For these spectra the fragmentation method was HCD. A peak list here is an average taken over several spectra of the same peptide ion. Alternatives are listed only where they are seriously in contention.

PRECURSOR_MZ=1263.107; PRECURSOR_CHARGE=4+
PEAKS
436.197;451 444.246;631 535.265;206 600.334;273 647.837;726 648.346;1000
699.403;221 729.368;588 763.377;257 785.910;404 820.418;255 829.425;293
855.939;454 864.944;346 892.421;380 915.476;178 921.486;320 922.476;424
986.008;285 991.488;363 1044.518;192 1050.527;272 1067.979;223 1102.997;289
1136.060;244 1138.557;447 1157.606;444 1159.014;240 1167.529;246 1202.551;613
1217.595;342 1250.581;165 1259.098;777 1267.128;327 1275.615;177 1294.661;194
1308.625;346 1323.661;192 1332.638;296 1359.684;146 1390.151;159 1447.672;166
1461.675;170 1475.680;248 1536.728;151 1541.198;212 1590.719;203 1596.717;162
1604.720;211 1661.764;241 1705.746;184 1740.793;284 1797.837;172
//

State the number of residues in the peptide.
45 residues long.

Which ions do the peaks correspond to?
y3 +TC[Carbamidomethyl]R: 436.197
y4 +V: 535.265
y5 +L: 648.346
y6 +D: 763.377
y7 +E: 892.421
y8 +V: 991.488
y9 +F: 1138.557
y10 +H: 1275.615
y11 +G: 1332.638
y12 +E: 1461.675
y13 +E: 1590.719
y14 +D: 1705.746
y19++: 1102.997
y21++ +AQ: 1202.551
y22++ +I: 1259.098
y23++ +V: 1308.625
y24++ +Y: 1390.151
y26++ +GN: 1475.680
y28++ +EE: 1604.720
b4: 444.246
b6 +GV: 600.334
b7 +V: 699.403
b9 +TD: 915.476
b10 +E: 1044.518
b11 +I: 1157.606
b12 +H: 1294.661
b12++: 647.837
b13++ +Y: 729.368
b14++ +L: 785.910
b15++ +S: 829.425
b16++ +A: 864.944
b17++ +I: 921.486
b18++ +E: 986.008
b19++ +E: 1050.527
b21++ +GN: 1136.060
b22++ +Y: 1217.595
b23++ +V: 1267.128
b24++ +I: 1323.661
y22-NH3++: 1250.581
b15-H2O++: 820.418
b16-H2O++: 855.939

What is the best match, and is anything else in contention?
1. KVTDGVVTDEIHYLSAIEEGNYVIAQANSNLDEEGHFVEDLVTC[Carbamidomethyl]R 0.99

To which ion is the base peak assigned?
The peak at m/z 648.346 is the ion y5, which here means the last 5 residues (LVTCR), charge 1+.

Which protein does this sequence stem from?
DNA-directed RNA polymerase subunit beta (rpoB, P0A8V2), residues 593 to 637.